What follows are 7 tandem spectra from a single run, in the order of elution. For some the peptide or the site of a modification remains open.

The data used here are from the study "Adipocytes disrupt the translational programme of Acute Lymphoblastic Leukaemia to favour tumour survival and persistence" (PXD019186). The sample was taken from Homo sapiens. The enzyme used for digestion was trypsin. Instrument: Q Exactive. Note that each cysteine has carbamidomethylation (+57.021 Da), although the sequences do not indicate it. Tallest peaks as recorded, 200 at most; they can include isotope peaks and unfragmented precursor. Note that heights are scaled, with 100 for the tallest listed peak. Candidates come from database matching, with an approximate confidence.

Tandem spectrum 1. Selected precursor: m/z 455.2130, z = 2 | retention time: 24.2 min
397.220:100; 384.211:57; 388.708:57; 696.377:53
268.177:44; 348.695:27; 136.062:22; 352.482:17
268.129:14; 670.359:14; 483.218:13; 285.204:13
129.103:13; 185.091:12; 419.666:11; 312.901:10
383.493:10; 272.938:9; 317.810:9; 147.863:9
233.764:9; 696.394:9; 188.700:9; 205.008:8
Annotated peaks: 285.20 = b_2 +KR; 185.09 = y_2-H3PO4; 268.18 = b_2-NH3; 696.38 = b_7-H3PO4; 348.70 = b_7-H3PO4²⁺
Peptide: KRPGSTS[Phospho]P, 75%; or KRPGST[Phospho]SP, 10%; or KRPGS[Phospho]TSP, 5%

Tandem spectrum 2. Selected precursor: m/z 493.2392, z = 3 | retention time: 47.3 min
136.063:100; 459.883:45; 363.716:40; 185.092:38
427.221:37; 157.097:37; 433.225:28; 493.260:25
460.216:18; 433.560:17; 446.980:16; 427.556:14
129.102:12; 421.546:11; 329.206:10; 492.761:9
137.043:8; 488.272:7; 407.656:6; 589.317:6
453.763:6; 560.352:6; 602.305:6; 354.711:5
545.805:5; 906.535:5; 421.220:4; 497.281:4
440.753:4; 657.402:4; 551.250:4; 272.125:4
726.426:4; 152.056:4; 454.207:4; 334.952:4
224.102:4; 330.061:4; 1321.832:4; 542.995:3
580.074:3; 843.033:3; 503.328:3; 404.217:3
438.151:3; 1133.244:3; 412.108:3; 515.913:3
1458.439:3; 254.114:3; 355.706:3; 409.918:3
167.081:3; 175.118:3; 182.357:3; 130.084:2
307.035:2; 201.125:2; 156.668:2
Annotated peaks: 503.33 = y_4; 560.35 = y_5 +G; 657.40 = y_6 +P; 329.21 = y_6²⁺; 185.09 = b_2 +SP; 272.13 = b_3 +S; 129.10 = y_1-H2O; 130.08 = y_1-NH3; 726.43 = y_7-H3PO4; 363.72 = y_7-H3PO4²⁺; 167.08 = b_2-H2O; 254.11 = b_3-H2O; 157.10 = a_2
Peptide: SPSPSPTS[Phospho]PGSLRK, 85%
Order taken from the database: S1-P2, P4-S8, S11-K14

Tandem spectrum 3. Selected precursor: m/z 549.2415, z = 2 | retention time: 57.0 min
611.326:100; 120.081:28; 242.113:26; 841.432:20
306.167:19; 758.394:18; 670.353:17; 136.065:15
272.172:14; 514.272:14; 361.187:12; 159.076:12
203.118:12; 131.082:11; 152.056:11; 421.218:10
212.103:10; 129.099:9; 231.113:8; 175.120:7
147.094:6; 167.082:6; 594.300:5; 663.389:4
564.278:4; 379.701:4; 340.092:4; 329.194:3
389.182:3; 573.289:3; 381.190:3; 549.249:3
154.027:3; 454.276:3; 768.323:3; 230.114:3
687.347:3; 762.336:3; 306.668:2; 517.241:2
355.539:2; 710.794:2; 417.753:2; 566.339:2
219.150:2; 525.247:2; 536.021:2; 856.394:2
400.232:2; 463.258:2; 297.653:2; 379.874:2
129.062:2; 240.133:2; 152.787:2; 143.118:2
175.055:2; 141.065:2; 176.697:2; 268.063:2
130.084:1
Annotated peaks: 175.12 = y_1 +R; 272.17 = y_2 +P; 329.19 = y_3 +G; 400.23 = y_4 +A; 514.27 = y_5 +N; 611.33 = y_6 +P; 306.17 = y_6²⁺; 758.39 = y_7 +F; 379.70 = y_7²⁺; 159.08 = b_2 +SA; 340.09 = b_3 +T[Phospho]; 594.30 = y_6-NH3; 297.65 = y_6-NH3²⁺; 841.43 = y_8-H3PO4; 421.22 = y_8-H3PO4²⁺; 141.07 = b_2-H2O; 242.11 = b_3-H3PO4; 389.18 = b_4-H3PO4; 131.08 = a_2; 212.10 = PN internal; 120.08 = imm F; 306.67 = y_6²⁺ isotope
Peptide: SAT[Phospho]FPNAGPR, 99%
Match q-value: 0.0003 | Order taken from the database: S1-A2

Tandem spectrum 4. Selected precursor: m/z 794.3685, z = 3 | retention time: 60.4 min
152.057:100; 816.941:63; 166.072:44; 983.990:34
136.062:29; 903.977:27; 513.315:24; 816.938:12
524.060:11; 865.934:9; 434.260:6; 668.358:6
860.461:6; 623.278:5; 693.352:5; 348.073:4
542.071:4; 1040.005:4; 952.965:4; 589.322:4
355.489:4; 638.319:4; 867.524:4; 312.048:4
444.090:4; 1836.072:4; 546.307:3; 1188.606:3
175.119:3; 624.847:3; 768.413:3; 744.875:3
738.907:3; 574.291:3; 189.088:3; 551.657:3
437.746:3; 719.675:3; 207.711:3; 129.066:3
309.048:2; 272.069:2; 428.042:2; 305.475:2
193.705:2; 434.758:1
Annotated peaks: 175.12 = y_1 +R; 513.32 = y_4 +PQI; 867.52 = y_7 +PTR; 434.26 = y_7²⁺; 1188.61 = y_10 +PGS[Phospho]; 638.32 = y_11²⁺ +S; 865.93 = y_16²⁺; 952.97 = y_18²⁺ +SS; 189.09 = b_2 +TS; 589.32 = y_11-H3PO4²⁺; 624.85 = y_12-H3PO4²⁺; 668.36 = y_13-H3PO4²⁺; 768.41 = y_15-H3PO4²⁺; 816.94 = y_16-H3PO4²⁺; 860.46 = y_17-H3PO4²⁺; 903.98 = y_18-H3PO4²⁺; 983.99 = y_19-H3PO4²⁺; 434.76 = y_7²⁺ isotope
Peptide: TSQCSSPSLSASPGS[Phospho]PTRPQIR, 60%; or TSQCSSPSLSAS[Phospho]PGSPTRPQIR, 40%

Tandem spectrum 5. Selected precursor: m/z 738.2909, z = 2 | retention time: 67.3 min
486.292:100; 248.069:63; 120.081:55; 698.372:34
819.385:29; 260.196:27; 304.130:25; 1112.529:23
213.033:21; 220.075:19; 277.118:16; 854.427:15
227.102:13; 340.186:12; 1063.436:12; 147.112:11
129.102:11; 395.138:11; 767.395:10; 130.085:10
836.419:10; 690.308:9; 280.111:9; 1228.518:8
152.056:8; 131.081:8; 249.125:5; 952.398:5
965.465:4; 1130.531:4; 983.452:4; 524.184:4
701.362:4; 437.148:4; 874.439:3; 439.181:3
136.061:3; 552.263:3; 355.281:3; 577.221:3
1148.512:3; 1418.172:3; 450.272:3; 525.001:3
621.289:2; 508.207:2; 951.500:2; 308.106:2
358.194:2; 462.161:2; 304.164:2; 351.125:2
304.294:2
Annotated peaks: 147.11 = y_1 +K; 260.20 = y_2 +L; 486.29 = y_4 +PE; 698.37 = y_6 +PD; 952.40 = y_8 +SS[Phospho]; 1228.52 = y_10 +FE; 248.07 = b_2 +SC; 395.14 = b_3 +F; 524.18 = b_4 +E; 129.10 = y_1-H2O; 130.09 = y_1-NH3; 767.40 = y_7-H3PO4; 854.43 = y_8-H3PO4; 1063.44 = y_9-H2O; 1130.53 = y_10-H3PO4; 220.08 = a_2; 227.10 = PE internal; 249.13 = FE-CO internal; 277.12 = FE internal; 280.11 = CF-CO internal; 308.11 = CF internal; 340.19 = PEL internal; 437.15 = CFE internal; 439.18 = PDPE internal; 552.26 = PDPEL internal; 120.08 = imm F
Peptide: SCFESS[Phospho]PDPELK, 95%
Order taken from the database: S1-C2, S5-S6, P7-D8, P9-E10

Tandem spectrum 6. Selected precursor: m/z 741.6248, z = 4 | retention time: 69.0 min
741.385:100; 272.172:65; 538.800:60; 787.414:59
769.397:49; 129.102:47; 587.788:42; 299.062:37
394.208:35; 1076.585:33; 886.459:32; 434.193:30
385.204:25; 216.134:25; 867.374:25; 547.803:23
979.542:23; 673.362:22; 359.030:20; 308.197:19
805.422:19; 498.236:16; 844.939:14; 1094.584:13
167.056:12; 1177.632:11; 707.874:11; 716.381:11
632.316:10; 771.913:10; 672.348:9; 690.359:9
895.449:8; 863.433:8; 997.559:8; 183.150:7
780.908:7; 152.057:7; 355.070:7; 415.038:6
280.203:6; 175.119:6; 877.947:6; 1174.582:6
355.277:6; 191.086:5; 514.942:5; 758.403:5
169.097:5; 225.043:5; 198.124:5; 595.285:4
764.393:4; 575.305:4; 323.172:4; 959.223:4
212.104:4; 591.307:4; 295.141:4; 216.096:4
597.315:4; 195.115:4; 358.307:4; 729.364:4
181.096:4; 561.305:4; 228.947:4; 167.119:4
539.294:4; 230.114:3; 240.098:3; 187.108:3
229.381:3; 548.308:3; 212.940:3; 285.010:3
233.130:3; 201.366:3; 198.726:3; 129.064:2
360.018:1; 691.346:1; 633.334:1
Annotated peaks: 175.12 = y_1 +R; 272.17 = y_2 +P; 867.37 = y_7; 434.19 = y_7²⁺; 1174.58 = y_10 +PPL; 587.79 = y_10²⁺; 187.11 = b_2 +VS; 1076.59 = b_10; 538.80 = b_10²⁺; 1177.63 = b_11 +T; 673.36 = b_13²⁺ +PA; 780.91 = b_15²⁺ +SQ; 844.94 = b_16²⁺ +Q; 895.45 = b_17²⁺ +T; 597.32 = b_17³⁺; 672.35 = y_6-H3PO4; 769.40 = y_7-H3PO4; 385.20 = y_7-H3PO4²⁺; 979.54 = y_9-H3PO4; 169.10 = b_2-H2O; 707.87 = b_14-H2O²⁺; 771.91 = b_15-H2O²⁺; 886.46 = b_17-H2O²⁺; 167.12 = PP-CO internal; 195.12 = PP internal; 198.12 = SK-H2O internal; 212.10 = QT-H2O internal; 216.10 = SQ internal; 216.13 = SK internal; 230.11 = QT internal; 308.20 = PPL internal
Peptide: VSKPSQLQAHTPASQQTPPLPPYAS[Phospho]PR, 90%
Order taken from the database: V1-S2, K3-H10, P12-A13, S14-Q15, P18-L20, P21-S25

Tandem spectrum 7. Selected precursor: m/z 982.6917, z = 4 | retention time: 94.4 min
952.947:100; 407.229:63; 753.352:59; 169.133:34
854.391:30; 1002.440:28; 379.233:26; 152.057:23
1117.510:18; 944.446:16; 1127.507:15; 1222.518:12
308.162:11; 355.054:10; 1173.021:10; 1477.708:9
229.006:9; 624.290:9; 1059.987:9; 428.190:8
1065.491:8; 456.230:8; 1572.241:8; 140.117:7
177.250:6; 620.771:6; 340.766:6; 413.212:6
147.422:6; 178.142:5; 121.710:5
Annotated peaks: 413.21 = y_3 +HEK; 753.35 = y_6 +PQD; 854.39 = y_7 +T; 1477.71 = y_13; 308.16 = b_3 +[Gln->pyro-Glu]-QVP; 407.23 = b_4 +V; 952.95 = y_18-H3PO4²⁺; 1117.51 = y_22-H3PO4²⁺; 379.23 = a_4; 428.19 = GQNQ internal; 456.23 = PVMQ internal
Peptide: [Gln->pyro-Glu]-QVPVMQGTGMQGASIQGGSQPGGFS[Phospho]PGQNQVTPQDHEK, 60%